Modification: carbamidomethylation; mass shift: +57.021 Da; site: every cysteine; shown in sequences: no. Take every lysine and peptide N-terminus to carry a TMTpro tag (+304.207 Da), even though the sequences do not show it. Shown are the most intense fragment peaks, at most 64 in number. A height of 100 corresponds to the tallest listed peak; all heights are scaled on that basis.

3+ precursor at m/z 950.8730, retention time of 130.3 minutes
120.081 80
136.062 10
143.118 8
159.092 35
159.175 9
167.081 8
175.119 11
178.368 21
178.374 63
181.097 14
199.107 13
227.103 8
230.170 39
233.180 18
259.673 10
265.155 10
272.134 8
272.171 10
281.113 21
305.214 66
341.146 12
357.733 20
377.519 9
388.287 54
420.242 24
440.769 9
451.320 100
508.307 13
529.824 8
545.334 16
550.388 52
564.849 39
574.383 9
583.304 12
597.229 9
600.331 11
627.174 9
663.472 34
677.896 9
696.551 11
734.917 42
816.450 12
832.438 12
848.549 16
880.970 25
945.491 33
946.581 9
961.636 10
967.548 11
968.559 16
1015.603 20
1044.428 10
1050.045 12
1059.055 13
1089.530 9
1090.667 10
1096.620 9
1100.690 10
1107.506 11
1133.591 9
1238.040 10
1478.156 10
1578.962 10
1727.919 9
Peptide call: DYKLPENYEELNALVK
Probability: 0.99
Chemical formula: C112[13C]21H211N23[15N]6O38
Monoisotopic mass: 2849.5996 Da
Precursor mass error: -0.9 ppm
Matched intensity: 43%
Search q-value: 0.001
From protein: Carboxypeptidase B (Cpb1, B2RS76)
Location: 315-330
Organism: Mus musculus
Observed mass: 2849.597 Da
Cleavage: one end was not made by the enzyme
Annotated peaks:
451.320,y_1
305.214,intact tag
550.388,y_2
734.917,b_7²⁺
564.849,b_4²⁺
663.472,y_3
945.491,b_10²⁺
880.970,b_9²⁺
420.242,b_1
1015.603,b_3
848.549,y_5
508.307,b_3²⁺
1059.055,b_12²⁺
1050.045,b_12-H2O²⁺
583.304,b_2
341.146,internal PEN
816.450,b_8²⁺
961.636,y_6
677.896,b_6²⁺

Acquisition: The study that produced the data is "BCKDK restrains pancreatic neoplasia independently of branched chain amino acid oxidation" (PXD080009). The analysed material came from Mus musculus. Experimental condition: material: pancreas tissue; extract: phosphopeptide enrichment (Fe-NTA). The digest was prepared with trypsin. The instrument in this experiment was Orbitrap Fusion Lumos; ions were fragmented by HCD.